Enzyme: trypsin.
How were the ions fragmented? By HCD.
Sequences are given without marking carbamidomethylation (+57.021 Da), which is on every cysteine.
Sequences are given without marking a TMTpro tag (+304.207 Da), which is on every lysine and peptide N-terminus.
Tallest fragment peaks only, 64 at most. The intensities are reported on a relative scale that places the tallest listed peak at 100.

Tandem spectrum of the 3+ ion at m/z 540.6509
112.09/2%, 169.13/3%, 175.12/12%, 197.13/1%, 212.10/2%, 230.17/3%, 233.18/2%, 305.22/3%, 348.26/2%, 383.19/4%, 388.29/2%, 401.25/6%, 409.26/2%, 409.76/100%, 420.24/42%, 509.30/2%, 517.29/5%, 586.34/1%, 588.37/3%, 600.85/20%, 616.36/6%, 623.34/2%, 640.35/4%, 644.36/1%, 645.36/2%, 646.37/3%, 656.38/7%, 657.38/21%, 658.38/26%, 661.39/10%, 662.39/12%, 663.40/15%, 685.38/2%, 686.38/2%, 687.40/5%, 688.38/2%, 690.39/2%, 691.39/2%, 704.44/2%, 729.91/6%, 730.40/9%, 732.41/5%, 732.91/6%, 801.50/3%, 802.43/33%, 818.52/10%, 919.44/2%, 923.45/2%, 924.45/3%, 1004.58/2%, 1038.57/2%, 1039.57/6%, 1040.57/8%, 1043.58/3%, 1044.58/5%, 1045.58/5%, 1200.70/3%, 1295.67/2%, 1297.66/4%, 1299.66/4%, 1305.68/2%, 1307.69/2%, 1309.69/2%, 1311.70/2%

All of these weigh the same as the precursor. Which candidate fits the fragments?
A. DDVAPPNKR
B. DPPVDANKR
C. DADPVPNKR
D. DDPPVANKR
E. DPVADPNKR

The peptide is DPVADPNKR (E). Totals of matched b and y ions: 7 for A, 5 for B, 7 for C, 4 for D and 11 for E.

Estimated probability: 0.99
Annotated peaks: y1 = 175.12; y4 = 818.52; y4²⁺ = 409.76; y6 = 1004.58; y8 = 1200.70; y8²⁺ = 600.85; b1 = 420.24; b2 = 517.29; b3 = 616.36; b4 = 687.40; b5 = 802.43; y3-NH3 = 704.44; y4-NH3 = 801.50; y4-NH3²⁺ = 401.25; a3 = 588.37; internal-PV-CO = 169.13; internal-PV = 197.13; internal-PN = 212.10; internal-PVAD = 383.19; R-NH3 immonium = 112.09; whole tag = 305.22